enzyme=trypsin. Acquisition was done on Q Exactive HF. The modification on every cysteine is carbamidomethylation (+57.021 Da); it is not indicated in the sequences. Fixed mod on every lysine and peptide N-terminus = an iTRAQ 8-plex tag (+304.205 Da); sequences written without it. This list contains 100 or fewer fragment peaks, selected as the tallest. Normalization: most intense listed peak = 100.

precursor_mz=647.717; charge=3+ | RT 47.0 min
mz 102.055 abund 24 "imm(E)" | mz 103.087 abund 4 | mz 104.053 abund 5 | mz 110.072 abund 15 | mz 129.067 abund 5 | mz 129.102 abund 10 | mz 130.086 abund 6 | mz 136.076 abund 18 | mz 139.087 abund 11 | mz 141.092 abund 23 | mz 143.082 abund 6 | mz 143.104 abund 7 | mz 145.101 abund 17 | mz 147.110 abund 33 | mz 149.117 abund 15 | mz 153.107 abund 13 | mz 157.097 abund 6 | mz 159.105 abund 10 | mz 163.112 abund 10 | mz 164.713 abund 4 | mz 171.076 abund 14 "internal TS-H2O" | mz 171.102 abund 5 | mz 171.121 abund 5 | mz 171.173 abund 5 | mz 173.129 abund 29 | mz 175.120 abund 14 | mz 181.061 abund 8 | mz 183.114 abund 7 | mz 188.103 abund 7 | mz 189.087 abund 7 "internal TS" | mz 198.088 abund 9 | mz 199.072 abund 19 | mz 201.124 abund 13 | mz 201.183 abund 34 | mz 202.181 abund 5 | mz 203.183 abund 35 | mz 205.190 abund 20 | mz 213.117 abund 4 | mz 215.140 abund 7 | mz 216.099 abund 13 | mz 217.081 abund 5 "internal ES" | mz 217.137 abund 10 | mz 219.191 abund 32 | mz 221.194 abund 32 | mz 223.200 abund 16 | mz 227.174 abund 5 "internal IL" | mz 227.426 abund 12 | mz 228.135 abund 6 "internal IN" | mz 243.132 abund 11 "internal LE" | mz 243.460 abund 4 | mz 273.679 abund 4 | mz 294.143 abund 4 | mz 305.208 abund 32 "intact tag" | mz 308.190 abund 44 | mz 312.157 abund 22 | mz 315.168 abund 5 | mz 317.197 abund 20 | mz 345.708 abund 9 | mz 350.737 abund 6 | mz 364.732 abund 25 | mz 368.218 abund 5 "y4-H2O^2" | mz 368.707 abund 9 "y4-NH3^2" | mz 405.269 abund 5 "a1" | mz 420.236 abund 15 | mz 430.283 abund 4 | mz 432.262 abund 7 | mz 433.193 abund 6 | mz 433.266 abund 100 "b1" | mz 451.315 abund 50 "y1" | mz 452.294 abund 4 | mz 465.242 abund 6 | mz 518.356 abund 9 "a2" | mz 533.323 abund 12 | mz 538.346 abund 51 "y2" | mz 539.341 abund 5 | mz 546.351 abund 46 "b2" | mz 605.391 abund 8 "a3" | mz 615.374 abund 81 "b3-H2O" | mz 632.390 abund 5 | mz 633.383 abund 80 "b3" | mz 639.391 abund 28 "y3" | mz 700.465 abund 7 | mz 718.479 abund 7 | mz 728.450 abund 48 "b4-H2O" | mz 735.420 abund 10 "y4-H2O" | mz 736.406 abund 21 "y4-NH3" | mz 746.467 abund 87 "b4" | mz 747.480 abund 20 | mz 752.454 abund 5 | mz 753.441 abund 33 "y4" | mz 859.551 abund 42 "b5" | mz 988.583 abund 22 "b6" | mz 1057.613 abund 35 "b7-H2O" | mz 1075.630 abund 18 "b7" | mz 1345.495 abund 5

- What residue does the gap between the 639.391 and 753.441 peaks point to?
  Gap 114.050: asparagine (N), residue mass 114.043.

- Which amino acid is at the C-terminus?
  K = lysine.

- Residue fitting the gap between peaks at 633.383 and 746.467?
  A gap of 113.084 fits leucine or isoleucine (L/I), residue mass 113.084.

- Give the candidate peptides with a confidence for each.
  1. QISILESINTSK | 99%